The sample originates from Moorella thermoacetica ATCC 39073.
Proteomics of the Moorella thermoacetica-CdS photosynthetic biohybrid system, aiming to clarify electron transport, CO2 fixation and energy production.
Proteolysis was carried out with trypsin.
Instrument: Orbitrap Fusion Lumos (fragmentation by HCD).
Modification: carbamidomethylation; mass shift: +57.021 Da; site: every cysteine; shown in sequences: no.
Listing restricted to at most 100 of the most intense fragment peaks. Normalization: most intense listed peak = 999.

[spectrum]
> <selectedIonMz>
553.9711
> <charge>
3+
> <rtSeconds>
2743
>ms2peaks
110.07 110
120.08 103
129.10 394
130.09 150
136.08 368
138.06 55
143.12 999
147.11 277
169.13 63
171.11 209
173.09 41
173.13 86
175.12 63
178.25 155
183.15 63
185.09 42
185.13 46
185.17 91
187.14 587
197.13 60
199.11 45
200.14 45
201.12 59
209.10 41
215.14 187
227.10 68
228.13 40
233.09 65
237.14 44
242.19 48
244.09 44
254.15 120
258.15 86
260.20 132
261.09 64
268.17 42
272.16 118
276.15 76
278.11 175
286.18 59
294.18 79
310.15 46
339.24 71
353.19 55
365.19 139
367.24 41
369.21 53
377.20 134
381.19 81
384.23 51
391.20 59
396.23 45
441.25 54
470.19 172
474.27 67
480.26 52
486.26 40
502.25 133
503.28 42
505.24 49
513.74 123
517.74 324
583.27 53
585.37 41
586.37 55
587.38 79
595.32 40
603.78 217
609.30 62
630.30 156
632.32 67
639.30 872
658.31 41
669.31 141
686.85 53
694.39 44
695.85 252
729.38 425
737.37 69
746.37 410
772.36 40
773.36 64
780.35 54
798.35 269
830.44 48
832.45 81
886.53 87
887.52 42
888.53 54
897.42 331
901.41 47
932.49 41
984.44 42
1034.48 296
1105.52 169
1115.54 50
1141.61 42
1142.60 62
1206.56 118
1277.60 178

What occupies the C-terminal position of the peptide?
K, lysine.

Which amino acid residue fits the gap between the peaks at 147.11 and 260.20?
The residue mass of leucine or isoleucine (L/I) is 113.08, which matches the gap of 113.09.

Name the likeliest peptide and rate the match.
YNLKPITTPEQDLK, probability 99%

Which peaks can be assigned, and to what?
y(1)-H2O 129.10
y(1)-NH3 130.09
Imm-Y 136.08
y(1) 147.11
y(2)-H2O 242.19
y(2) 260.20
b(2)-NH3 261.09
b(2) 278.11
y(6)^2 365.19
b(3) 391.20
y(4)-NH3 486.26
y(4) 503.28
y(5) 632.32
y(6) 729.38
y(7) 830.44
y(10) 1141.61
Looks chimeric with: GITIATAHVEYETEK (3+, m/z 554.62): b(2) 171.11, b(3) 272.16, y(2) 276.15, y(3) 377.20, y(5) 669.31, y(6) 798.35, y(7) 897.42, y(8) 1034.48, y(9) 1105.52, y(10) 1206.56, y(11) 1277.60